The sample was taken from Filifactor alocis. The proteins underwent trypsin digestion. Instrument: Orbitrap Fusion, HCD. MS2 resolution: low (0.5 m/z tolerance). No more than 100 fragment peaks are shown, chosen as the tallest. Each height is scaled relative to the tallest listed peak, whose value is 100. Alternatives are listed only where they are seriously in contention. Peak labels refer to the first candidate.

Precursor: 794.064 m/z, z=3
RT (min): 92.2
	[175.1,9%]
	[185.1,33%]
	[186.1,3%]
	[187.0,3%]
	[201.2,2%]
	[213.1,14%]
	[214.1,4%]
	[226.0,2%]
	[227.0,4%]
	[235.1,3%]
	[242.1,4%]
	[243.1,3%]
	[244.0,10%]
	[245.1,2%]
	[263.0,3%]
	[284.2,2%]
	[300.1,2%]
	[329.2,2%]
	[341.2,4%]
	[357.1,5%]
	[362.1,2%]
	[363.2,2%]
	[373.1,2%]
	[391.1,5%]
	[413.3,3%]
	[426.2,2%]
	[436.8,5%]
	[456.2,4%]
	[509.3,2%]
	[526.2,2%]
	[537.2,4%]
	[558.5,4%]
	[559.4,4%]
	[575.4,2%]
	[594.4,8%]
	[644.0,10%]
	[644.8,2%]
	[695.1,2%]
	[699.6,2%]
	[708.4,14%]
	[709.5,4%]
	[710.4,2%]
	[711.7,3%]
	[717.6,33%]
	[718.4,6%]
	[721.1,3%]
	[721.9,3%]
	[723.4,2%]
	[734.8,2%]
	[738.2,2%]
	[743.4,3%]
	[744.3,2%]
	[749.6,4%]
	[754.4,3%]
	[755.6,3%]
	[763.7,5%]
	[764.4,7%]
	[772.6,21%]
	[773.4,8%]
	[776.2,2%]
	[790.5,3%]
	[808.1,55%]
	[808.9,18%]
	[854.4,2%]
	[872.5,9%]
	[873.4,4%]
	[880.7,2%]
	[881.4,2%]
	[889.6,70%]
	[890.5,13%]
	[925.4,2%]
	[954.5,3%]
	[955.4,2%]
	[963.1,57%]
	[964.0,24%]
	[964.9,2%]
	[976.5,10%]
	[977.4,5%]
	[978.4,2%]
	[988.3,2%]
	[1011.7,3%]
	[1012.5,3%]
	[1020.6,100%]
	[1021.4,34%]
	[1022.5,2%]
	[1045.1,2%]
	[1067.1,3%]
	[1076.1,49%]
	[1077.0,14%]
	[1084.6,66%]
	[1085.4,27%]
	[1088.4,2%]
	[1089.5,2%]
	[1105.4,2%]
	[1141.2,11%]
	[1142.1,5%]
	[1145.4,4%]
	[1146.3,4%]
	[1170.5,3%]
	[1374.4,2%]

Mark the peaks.
y1 175.1; y7 872.5; y10++ 594.4; y11++ 644.0; y12++ 708.4; y13++ 772.6; y14++ 808.1; y15++ 889.6; y16++ 963.1; y17++ 1020.6; y18++ 1084.6; y19++ 1141.2; b2 213.1; b3 341.2; b4 456.2; a2 185.1; y7 isotope 873.4

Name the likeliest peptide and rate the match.
- VLQDFYAQEVAEDLAEIRDR (secure)

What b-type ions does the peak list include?
b2, b3 and b4.

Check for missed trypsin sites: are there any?
1 missed, following R18.

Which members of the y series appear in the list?
y1, y7, y10, y11, y12, y13, y14, y15, y16, y17, y18 and y19.

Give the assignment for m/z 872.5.
At m/z 872.5 the ion is y7, which denotes the last 7 residues (LAEIRDR), charge 1+.